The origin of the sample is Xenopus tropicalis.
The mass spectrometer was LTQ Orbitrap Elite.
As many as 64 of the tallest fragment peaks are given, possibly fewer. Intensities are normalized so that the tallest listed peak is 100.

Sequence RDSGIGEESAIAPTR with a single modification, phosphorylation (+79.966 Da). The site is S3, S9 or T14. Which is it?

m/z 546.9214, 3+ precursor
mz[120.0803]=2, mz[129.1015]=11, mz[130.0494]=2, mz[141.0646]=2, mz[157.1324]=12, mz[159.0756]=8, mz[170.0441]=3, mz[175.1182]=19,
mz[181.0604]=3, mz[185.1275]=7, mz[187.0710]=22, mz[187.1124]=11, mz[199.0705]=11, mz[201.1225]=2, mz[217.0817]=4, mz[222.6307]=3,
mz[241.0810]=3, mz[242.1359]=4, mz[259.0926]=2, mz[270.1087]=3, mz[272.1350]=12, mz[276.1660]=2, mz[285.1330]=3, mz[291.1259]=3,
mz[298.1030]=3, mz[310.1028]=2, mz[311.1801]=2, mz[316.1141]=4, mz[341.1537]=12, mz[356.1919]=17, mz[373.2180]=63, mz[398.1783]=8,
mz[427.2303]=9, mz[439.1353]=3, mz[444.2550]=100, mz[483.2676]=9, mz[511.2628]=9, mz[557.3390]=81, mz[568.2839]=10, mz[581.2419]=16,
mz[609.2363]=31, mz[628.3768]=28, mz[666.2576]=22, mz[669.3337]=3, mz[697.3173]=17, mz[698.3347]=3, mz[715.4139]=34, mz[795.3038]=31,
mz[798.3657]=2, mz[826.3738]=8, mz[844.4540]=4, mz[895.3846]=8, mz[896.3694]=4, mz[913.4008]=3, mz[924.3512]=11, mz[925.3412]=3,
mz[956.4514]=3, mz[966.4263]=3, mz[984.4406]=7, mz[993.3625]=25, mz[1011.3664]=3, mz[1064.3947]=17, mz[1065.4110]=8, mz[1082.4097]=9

The answer is S3, corresponding to RDS(+79.97)GIGEESAIAPTR. The assignment to S3 agrees with b5 at 609.2363, y7 at 715.4139 and b7 at 795.3038, while the assignment to S9 does not. On the basis of y3 at 373.2180, y4 at 444.2550 and y5 at 557.3390, the site that fits is S3, not T14.

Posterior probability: 99%
Ion assignments: 141.06 is int SA-H2O | 157.13 is int AI-CO | 159.08 is int SA | 175.12 is y1 | 185.13 is int AI | 187.07 is int GE | 187.11 is y3^2 | 199.07 is int ES-H2O | 217.08 is int ES | 222.63 is y4^2 | 241.08 is int EE-H2O | 259.09 is int EE | 272.14 is b2 | 276.17 is y2 | 298.10 is int GEE-H2O | 316.11 is int GEE | 341.15 is b3-H3PO4 | 356.19 is y3-NH3 | 373.22 is y3 | 398.18 is b4-H3PO4 | 427.23 is y4-NH3 | 439.14 is b3 | 444.26 is y4 | 511.26 is b5-H3PO4 | 557.34 is y5 | 568.28 is b6-H3PO4 | 581.24 is a5 | 609.24 is b5 | 628.38 is y6 | 666.26 is b6 | 697.32 is b7-H3PO4 | 715.41 is y7 | 795.30 is b7 | 826.37 is b8-H3PO4 | 844.45 is y8 | 913.40 is b9-H3PO4 | 924.35 is b8 | 925.34 is b8 M+1 | 984.44 is b10-H3PO4 | 993.36 is b9-H2O | 1011.37 is b9 | 1064.39 is b10-H2O | 1065.41 is b10-H2O M+1 | 1082.41 is b10